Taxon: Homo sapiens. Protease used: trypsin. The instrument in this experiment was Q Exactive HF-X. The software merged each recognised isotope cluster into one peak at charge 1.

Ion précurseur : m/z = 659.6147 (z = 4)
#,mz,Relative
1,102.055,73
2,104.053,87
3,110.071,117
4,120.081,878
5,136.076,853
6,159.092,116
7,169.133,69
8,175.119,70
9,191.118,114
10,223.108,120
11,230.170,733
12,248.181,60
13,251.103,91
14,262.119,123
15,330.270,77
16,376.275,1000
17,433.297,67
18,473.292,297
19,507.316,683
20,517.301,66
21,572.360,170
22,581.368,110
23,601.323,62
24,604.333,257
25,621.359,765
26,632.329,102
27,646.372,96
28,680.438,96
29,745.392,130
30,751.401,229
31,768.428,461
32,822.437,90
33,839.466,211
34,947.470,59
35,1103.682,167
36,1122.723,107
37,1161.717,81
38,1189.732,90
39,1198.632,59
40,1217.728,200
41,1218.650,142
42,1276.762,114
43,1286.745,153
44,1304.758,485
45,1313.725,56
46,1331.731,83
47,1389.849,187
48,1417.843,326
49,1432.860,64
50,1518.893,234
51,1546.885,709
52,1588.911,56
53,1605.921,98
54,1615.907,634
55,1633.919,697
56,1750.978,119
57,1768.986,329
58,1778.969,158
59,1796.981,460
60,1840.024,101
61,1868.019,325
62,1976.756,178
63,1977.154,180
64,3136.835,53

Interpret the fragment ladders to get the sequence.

For precursor m/z 659.6147 and charge 4+: neutral mass 2634.430 Da.

The y ions, taken from the C-terminus, build up from water plus a proton (19.018):
y1 376.275: +357.257 = K(+229.16)
y2 507.316: +131.041 = M
y3 621.359: +114.043 = N
y4 768.428: +147.069 = F
y5 839.466: +71.038 = A
Step from the final y ion to the whole peptide (MH+): 1795.97 = residues left unassigned

b series | from N-terminus | start H+ (1.007):
b2 473.292: +472.285 = a mass that would fit D + K(+229.16)
b3 572.360: +99.068 = V
b? 1103.682: +531.322 = residues left unassigned
b? 1217.728: +114.046 = N
b? 1304.758: +87.030 = S
b? 1417.843: +113.085 = L/I
b? 1546.885: +129.042 = E
b? 1633.919: +87.034 = S
b? 1796.981: +163.062 = Y
b? 1868.019: +71.038 = A

From these steps alone: <gap 472.285>V<gap 531.322>NSLESYAFNMK[TMT6plex]. L stands for leucine or isoleucine, which have the same mass.

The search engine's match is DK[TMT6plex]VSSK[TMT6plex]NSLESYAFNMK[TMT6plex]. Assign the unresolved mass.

472.285 = DK[TMT6plex] (calculated 472.285)
531.322 = SSK[TMT6plex] (calculated 531.322)
Total: 2634.430 Da calculated, 2634.430 Da from the precursor.

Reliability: 0.99
Ion assignments:
376.275	y1
120.081	imm F
136.076	imm Y
621.359	y3
230.170	whole tag
1546.885	b10
1633.919	b11
507.316	y2
1615.907	b11-18
1304.758	b8
768.428	y4
1796.981	b12
1768.986	a12
1417.843	b9
1868.019	b13
473.292	b2
604.333	y3-17
1518.893	a10
751.401	y4-17
839.466	y5
1217.728	b7
1389.849	a9
572.360	b3
1103.682	b6
1778.969	b12-18
1286.745	b8-18
262.119	int(FN)
223.108	int(SY-28)
1276.762	a8
1840.024	a13
1605.921	a11
646.372	int(SSK[TMT6plex]N)
251.103	int(SY)
822.437	y5-17
1189.732	a7
104.053	imm M
102.055	imm E